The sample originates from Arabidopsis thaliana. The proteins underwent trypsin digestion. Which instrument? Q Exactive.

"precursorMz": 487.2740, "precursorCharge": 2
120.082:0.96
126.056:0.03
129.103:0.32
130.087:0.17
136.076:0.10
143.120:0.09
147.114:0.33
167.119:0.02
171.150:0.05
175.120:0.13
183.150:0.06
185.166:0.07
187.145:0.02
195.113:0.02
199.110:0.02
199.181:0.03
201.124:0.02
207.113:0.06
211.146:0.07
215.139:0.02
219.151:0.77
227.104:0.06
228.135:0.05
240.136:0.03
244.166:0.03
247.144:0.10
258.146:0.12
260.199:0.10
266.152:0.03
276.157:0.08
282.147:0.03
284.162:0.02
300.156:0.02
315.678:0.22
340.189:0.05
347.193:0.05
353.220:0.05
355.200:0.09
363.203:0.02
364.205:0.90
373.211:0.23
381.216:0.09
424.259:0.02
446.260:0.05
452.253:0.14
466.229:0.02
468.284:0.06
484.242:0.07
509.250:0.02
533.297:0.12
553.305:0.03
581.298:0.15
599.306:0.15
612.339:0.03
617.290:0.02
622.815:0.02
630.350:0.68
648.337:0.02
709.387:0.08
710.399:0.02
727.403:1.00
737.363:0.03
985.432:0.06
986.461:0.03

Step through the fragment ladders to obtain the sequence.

For the precursor at m/z 487.2740 in charge state 2+, the neutral mass is 972.533 Da.

y series, C-terminal residue first, counted from water plus a proton (19.018):
y1 147.114: +128.096 = K
y2 276.157: +129.043 = E
y3 347.193: +71.036 = A
y4 446.260: +99.067 = V
y5 533.297: +87.037 = S
y6 630.350: +97.053 = P
y7 727.403: +97.053 = P
From: last y ion; to: whole peptide (MH+); difference: 246.14 = a gap that fits F + V (order open)

These steps get as far as <gap 246.14>PPSVAEK, leaving the gaps open.

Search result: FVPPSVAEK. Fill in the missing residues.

- FV: calculated 246.137, observed 246.14
Calculated mass 972.528 Da; observed 972.533 Da.

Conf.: 99%
Matched peaks:
  120.082 Imm-F
  129.103 y1-H2O+
  130.087 y1-NH3+
  147.114 y1+
  167.119 internal-PP-CO
  195.113 internal-PP
  219.151 a2+
  247.144 b2+
  258.146 y2-H2O+
  266.152 internal-PSV-H2O
  276.157 y2+
  282.147 internal-PPS
  284.162 internal-PSV
  300.156 internal-VAE
  315.678 y6++
  347.193 y3+
  355.200 y7-H2O++
  364.205 y7++
  381.216 internal-VPPS
  446.260 y4+
  452.253 internal-PPSVA
  484.242 internal-PSVAE
  533.297 y5+
  581.298 internal-PPSVAE
  612.339 y6-H2O+
  630.350 y6+
  709.387 y7-H2O+
  727.403 y7+